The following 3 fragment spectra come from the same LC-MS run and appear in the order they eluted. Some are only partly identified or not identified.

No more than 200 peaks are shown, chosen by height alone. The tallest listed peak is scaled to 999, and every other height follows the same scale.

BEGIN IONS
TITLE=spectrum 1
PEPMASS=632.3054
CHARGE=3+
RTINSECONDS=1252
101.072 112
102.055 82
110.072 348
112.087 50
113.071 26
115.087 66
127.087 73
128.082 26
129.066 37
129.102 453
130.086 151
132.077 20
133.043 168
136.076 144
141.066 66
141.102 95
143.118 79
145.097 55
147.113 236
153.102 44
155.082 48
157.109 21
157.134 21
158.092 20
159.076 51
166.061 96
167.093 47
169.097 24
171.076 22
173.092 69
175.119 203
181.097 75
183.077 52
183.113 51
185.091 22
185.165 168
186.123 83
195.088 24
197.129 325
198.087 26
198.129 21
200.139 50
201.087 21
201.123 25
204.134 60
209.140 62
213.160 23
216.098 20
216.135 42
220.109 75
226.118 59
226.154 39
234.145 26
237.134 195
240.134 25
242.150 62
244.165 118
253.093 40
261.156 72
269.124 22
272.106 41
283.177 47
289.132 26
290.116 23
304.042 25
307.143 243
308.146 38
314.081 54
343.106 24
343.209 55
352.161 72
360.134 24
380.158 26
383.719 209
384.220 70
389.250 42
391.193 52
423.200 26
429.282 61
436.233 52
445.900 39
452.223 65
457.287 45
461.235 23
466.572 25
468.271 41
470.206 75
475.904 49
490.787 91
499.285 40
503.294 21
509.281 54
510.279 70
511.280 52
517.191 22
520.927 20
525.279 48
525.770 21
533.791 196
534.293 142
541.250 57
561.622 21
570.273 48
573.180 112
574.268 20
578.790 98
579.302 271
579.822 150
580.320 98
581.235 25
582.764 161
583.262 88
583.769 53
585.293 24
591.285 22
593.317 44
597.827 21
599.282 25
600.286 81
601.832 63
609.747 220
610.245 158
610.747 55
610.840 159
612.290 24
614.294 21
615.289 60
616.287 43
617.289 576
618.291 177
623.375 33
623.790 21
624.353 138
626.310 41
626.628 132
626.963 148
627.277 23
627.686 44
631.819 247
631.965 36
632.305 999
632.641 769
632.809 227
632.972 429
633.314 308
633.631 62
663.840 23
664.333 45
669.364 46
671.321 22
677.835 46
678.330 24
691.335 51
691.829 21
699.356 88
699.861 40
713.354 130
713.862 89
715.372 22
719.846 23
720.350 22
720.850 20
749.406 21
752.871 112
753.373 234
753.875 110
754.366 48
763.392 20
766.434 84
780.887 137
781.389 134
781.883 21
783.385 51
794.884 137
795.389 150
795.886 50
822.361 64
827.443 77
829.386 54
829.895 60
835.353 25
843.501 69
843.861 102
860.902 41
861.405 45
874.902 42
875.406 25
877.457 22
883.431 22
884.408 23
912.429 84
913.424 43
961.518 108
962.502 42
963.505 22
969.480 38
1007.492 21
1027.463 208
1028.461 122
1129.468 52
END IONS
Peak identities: 147.11 y1 +K, 307.14 y2 +C[Carbamidomethyl], 470.21 y3 +Y, 1129.47 y8, 157.11 b2 2+ +RR, 766.43 b6, 383.72 b6 2+, 533.79 b8 2+ +K[Carbamidomethyl]D, 677.84 b10 2+ +QC[Carbamidomethyl], 713.35 b11 2+ +A, 794.88 b12 2+ +Y, 874.90 b13 2+ +C[Carbamidomethyl], 129.10 y1-H2O, 130.09 y1-NH3, 289.13 y2-H2O, 290.12 y2-NH3, 860.90 y13-H2O 2+, 749.41 b6-NH3, 525.28 b8-NH3 2+, 626.63 precursor-NH3 3+, 632.31 precursor 3+, 101.07 imm(Q), 112.09 imm(R-NH3), 133.04 imm(C(cam)), 136.08 imm(Y), 308.15 y2 13C, 384.22 b6 2+ 13C, 534.29 b8 2+ 13C, 626.96 precursor-NH3 3+ 13C, 632.64 precursor 3+ 13C, 632.97 precursor 3+ 13C2, 713.86 b11 2+ 13C, 795.39 b12 2+ 13C, 795.89 b12 2+ 13C2, 861.41 y13-H2O 2+ 13C, 875.41 b13 2+ 13C
Peptide call: RRPQLDK[Carbamidomethyl]DQC[Carbamidomethyl]AYC[Carbamidomethyl]K (long shot, 25%) or RRPQLDKD[Carbamidomethyl]QC[Carbamidomethyl]AYC[Carbamidomethyl]K (long shot, 15%) or none of these (toss-up, 60%)
The fragments leave the site open.
Precursor neutral mass: 1893.894 Da

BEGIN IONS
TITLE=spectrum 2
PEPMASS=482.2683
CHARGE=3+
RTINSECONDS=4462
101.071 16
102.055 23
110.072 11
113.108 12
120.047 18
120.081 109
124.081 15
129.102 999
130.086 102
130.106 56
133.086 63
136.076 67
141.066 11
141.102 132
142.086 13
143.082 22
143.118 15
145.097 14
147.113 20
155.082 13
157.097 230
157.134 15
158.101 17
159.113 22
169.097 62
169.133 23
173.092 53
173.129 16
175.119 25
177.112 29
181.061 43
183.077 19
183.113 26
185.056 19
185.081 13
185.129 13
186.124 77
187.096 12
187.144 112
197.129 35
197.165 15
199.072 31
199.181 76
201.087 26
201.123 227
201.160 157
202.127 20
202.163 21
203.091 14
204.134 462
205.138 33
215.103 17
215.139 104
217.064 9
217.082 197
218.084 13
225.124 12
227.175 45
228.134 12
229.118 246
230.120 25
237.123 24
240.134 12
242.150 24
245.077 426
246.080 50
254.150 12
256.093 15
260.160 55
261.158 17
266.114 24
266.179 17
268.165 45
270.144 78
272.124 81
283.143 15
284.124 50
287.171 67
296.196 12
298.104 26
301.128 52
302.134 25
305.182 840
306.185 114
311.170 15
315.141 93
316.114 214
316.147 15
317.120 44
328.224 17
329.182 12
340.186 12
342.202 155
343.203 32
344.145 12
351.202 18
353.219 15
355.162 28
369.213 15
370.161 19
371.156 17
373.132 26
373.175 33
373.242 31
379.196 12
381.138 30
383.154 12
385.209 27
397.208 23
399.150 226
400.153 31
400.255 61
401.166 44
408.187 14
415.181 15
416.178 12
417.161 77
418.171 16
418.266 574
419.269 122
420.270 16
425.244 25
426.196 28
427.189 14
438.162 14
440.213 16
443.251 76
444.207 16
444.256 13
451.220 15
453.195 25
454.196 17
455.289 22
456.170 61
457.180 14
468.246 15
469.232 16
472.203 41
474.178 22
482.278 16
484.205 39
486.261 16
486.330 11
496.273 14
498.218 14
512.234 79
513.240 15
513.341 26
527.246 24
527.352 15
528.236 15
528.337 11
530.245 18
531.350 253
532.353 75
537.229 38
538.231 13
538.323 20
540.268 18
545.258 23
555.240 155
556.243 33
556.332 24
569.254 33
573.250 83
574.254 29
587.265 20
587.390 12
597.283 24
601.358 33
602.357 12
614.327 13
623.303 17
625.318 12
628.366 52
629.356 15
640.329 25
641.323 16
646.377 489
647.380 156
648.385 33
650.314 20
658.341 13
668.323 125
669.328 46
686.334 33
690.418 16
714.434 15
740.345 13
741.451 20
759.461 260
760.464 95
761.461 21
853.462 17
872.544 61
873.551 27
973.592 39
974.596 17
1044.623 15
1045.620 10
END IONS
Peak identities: no ion series assigned
Peptide call: unidentified
Precursor neutral mass: 1443.783 Da

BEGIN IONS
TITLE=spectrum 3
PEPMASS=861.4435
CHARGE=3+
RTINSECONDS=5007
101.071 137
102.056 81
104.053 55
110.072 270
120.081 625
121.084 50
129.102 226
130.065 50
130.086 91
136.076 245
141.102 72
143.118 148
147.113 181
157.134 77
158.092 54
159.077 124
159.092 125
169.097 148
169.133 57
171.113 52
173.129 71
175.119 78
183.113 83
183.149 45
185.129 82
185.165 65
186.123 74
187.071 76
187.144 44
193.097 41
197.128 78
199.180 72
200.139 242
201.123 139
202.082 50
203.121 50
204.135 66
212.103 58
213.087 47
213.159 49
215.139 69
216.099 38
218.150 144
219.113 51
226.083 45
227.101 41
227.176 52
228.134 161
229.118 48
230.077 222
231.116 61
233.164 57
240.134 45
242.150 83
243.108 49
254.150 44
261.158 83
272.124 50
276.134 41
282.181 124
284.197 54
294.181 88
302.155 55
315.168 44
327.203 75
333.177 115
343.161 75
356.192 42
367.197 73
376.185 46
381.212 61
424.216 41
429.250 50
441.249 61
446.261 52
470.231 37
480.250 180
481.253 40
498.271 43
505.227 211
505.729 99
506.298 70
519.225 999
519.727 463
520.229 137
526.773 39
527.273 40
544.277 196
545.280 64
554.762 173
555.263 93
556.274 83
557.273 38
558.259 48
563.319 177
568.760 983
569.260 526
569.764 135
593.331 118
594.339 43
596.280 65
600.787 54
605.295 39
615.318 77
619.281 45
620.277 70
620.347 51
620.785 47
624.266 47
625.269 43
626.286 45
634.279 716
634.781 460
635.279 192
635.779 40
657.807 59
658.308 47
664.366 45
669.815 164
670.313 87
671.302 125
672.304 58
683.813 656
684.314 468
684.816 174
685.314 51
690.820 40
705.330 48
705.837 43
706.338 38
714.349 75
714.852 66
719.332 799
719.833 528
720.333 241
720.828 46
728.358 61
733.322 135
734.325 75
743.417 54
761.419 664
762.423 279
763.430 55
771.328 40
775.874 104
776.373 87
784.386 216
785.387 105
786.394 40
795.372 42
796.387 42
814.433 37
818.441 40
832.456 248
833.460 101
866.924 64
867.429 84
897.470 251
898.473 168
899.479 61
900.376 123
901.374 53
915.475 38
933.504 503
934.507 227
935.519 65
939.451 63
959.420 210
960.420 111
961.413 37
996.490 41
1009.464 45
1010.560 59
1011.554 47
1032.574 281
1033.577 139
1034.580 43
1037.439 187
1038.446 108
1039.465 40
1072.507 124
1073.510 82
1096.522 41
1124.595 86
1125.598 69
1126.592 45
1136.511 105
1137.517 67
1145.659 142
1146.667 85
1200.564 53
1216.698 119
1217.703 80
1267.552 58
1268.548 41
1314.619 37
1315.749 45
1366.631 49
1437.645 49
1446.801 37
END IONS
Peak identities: 147.11 y1 +K, 218.15 y2 +A, 333.18 y3 +D, 480.25 y4 +F, 593.33 y5 +L, 664.37 y6 +A, 761.42 y7 +P, 381.21 y7 2+, 832.46 y8 +A, 933.50 y9 +T, 1032.57 y10 +V, 1145.66 y11 +L, 1216.70 y12 +A, 1446.80 y14 +MV, 230.08 b2 +[Carbamidomethyl]-GD, 343.16 b3 +L, 1037.44 b9, 519.23 b9 2+, 1136.51 b10 +V, 568.76 b10 2+, 1267.55 b11 +M, 634.28 b11 2+, 1366.63 b12 +V, 683.81 b12 2+, 1437.65 b13 +A, 719.33 b13 2+, 775.87 b14 2+ +L, 129.10 y1-H2O, 130.09 y1-NH3, 200.14 y2-H2O, 201.12 y2-NH3, 866.92 b16-H2O 2+, 202.08 a2, 315.17 a3, 141.10 internal AP-CO, 143.12 internal VA-CO, 157.13 internal AL-CO, 159.08 internal DA-CO, 169.10 internal AP, 171.11 internal VA, 185.13 internal AL, 185.17 internal LV-CO, 187.07 internal DA, 203.12 internal VM-CO, 213.16 internal LV, 229.12 internal DL, 231.12 internal VM, 233.16 internal LF-CO, 240.13 internal APA, 261.16 internal LF, 282.18 internal PAL, 284.20 internal VAL, 302.16 internal MVA, 376.19 internal LFD, 429.25 internal PALF, 544.28 internal PALFD, 615.32 internal PALFDA, 102.06 imm(E), 104.05 imm(M), 110.07 imm(H), 120.08 imm(F), 121.08 imm(F) 13C, 481.25 y4 13C, 519.73 b9 2+ 13C, 520.23 b9 2+ 13C2, 545.28 internal PALFD 13C, 569.26 b10 2+ 13C, 569.76 b10 2+ 13C2, 594.34 y5 13C, 634.78 b11 2+ 13C, 635.28 b11 2+ 13C2, 635.78 b11 2+ 13C3, 684.31 b12 2+ 13C, 684.82 b12 2+ 13C2, 685.31 b12 2+ 13C3, 719.83 b13 2+ 13C, 720.33 b13 2+ 13C2, 720.83 b13 2+ 13C3, 762.42 y7 13C, 763.43 y7 13C2, 776.37 b14 2+ 13C, 833.46 y8 13C, 867.43 b16-H2O 2+ 13C, 934.51 y9 13C, 1033.58 y10 13C, 1034.58 y10 13C2, 1038.45 b9 13C, 1137.52 b10 13C, 1146.67 y11 13C, 1217.70 y12 13C, 1268.55 b11 13C
Peptide call: [Carbamidomethyl]-GDLSGHFEHVMVALVTAPALFDAK (toss-up, 55%) or GD[Carbamidomethyl]LSGHFEHVMVALVTAPALFDAK (long shot, 15%) or none of these (long shot, 30%)
The fragments leave the site open.
Precursor neutral mass: 2581.309 Da

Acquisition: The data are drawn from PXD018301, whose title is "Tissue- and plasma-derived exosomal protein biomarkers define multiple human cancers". Organisms in this study: Homo sapiens and Mus musculus. The study profiles the proteome of exosomes and exomeres from cancer cell lines, tissue explants, plasma and other bodily fluids to find pan-exosome markers and cancer-specific exosomal protein biomarkers. Sample details: strain: 4T1 (breast cancer cell line); material: exosomes from cell culture supernatant; extract: sequential ultracentrifugation, tryptic digest. Digestion protease: trypsin. Peptides were fragmented with HCD.